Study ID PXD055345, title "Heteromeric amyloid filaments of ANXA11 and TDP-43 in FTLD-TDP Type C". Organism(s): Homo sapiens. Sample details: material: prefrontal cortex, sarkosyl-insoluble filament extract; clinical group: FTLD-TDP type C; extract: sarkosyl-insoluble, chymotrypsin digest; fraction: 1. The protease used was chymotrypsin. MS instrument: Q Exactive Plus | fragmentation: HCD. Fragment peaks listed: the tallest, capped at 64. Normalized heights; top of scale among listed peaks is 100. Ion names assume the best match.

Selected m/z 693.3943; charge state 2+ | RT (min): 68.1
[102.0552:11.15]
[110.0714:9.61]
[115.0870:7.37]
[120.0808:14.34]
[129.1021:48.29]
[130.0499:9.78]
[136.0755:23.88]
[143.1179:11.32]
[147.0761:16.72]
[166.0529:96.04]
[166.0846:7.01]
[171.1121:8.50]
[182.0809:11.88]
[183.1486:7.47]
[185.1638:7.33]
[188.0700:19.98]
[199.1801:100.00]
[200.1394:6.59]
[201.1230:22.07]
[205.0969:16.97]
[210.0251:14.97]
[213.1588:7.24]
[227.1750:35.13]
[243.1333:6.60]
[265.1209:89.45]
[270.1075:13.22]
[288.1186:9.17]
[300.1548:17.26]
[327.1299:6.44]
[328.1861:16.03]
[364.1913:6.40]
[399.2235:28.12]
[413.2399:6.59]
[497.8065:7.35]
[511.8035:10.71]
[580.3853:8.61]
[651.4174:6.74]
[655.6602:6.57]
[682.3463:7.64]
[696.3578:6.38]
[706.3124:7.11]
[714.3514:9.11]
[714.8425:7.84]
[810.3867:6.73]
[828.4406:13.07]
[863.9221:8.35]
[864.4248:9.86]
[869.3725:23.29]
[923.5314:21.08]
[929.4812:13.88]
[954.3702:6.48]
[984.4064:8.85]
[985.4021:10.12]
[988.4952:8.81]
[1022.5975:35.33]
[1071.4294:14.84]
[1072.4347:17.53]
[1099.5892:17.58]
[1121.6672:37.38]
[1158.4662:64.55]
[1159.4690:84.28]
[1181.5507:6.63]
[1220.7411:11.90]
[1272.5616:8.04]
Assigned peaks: 166.0529 [y1], 265.1209 [y2], 1121.6672 [b12], 1022.5975 [b11], 201.1230 [y2-CH4SO], 923.5314 [b10], 1220.7411 [b13], 102.0552 [y1-CH4SO], 511.8035 [b11++], 580.3853 [b6], 651.4174 [b7], 364.1913 [y3]
Top candidate: KLGPALATGNVVVM[+15.9949]
P(correct): 0.90
Mods: oxidation on M14 | Elemental formula: C61H108N16O18S | Calculated monoisotopic mass: 1384.7748 Da | Mass error: -0.6 ppm | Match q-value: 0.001 | Protein: Aldehyde dehydrogenase, mitochondrial (ALDH2, P05091) | Species: Homo sapiens | Termini: one end was not made by the enzyme